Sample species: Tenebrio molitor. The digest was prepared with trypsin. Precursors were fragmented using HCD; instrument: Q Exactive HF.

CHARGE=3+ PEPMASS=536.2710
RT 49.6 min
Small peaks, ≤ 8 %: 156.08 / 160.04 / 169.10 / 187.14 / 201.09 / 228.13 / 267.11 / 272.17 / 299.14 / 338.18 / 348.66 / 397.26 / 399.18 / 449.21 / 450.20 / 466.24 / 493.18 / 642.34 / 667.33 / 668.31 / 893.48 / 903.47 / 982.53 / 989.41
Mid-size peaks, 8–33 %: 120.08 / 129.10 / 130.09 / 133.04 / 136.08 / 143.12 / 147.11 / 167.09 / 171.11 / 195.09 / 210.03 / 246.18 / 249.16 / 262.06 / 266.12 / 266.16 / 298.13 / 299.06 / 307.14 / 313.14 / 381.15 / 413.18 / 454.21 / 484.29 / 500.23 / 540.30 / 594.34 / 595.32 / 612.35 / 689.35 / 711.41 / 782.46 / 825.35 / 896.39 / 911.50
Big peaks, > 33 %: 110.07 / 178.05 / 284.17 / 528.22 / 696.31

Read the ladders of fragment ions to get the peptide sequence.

Charge 3+ and m/z 536.2710 put the neutral mass of the precursor at 1605.791 Da.

The y series goes from the C-terminus, and its starting value is water plus a proton (19.018):
y1 147.11: +128.09 = K
y2 284.17: +137.06 = H
y3 397.26: +113.09 = L/I
y4 484.29: +87.03 = S
y5 612.35: +128.06 = Q
y6 711.41: +99.06 = V
y7 782.46: +71.05 = A
y8 911.50: +129.04 = E
y9 982.53: +71.03 = A
From the final y ion to the full peptide (MH+): 624.27 = a gap (residues unknown)

In the b series, reading runs from the N-terminus and begins at a proton (1.007):
b2 195.09: +194.08 = a gap that fits G + H (order open)
b3 266.12: +71.03 = A
b4 381.15: +115.03 = D
b5 528.22: +147.07 = F
b7 696.31: +168.09 = a gap that fits A + P (order open)
b8 825.35: +129.04 = E
b9 896.39: +71.04 = A

Given the precursor mass, the b ion at 528.22 and the y ion at 982.53 break bonds that are 97.06 apart: P

That gives [194.08]ADFPAEAVQSLHK; these steps do not settle the rest. Any L could be I.

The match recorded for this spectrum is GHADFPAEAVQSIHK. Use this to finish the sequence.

The gap of 194.08 is GH, calculated 194.080.
Total: 1605.790 Da calculated, 1605.791 Da from the precursor.

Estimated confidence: 99%
Identified fragments: 147.11: y1 +K; 284.17: y2 +H; 397.26: y3 +I; 484.29: y4 +S; 612.35: y5 +Q; 711.41: y6 +V; 782.46: y7 +A; 911.50: y8 +E; 982.53: y9 +A; 540.30: y10++ +P; 195.09: b2 +GH; 266.12: b3 +A; 381.15: b4 +D; 528.22: b5 +F; 313.14: b6++ +P; 696.31: b7 +A; 348.66: b7++; 825.35: b8 +E; 413.18: b8++; 896.39: b9 +A; 129.10: y1-H2O; 130.09: y1-NH3; 266.16: y2-H2O; 594.34: y5-H2O; 595.32: y5-NH3; 893.48: y8-H2O; 167.09: a2; 500.23: a5; 668.31: a7; 143.12: internal AV-CO; 169.10: internal PA; 171.11: internal AV; 201.09: internal AE; 228.13: internal VQ; 338.18: internal SIH; 466.24: internal QSIH; 110.07: immonium H; 120.08: immonium F